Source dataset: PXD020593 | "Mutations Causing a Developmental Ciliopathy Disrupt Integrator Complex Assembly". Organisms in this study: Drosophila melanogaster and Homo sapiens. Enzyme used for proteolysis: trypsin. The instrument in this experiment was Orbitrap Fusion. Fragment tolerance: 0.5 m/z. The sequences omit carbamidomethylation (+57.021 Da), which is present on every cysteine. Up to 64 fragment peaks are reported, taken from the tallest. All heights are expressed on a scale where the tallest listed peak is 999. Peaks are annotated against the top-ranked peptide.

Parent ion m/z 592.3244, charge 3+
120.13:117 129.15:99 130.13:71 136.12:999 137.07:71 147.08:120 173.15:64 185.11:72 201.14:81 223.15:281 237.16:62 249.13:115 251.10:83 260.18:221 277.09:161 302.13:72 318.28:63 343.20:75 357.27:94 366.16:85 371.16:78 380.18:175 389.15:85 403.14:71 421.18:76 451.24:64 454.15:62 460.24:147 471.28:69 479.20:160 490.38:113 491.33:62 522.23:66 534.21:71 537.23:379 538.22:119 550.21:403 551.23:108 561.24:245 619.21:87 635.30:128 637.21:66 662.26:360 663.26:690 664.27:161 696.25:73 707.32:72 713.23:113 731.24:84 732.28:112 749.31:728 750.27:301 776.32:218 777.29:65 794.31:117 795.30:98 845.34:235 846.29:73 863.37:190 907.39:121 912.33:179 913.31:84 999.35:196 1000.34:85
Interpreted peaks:
  147.08 y1 +K
  260.18 y2 +L
  389.15 y3 +E
  460.24 y4 +A
  561.24 y5 +T
  662.26 y6 +T
  749.31 y7 +S
  912.33 y8 +Y
  999.35 y9 +S
  380.18 b3 +LEH
  479.20 b4 +V
  550.21 b5 +A
  663.26 b6 +L
  776.32 b7 +L
  863.37 b8 +S
  371.16 y3-H2O
  731.24 y7-H2O
  732.28 y7-NH3
  451.24 a4
  522.23 a5
  635.30 a6
  136.12 Y immonium
  551.23 b5 isotope
  664.27 b6 isotope
  750.27 y7 isotope
  777.29 b7 isotope
  913.31 y8 isotope
  1000.34 y9 isotope
Peptide: LEHVALLSYSTTAELK - 99%
Calculated mass: 1773.9513 Da
Matched intensity: 63%
Cleavages seen: 13 of 15
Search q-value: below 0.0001
Organism: Drosophila melanogaster
Order not fixed by the main ion series: L1-H3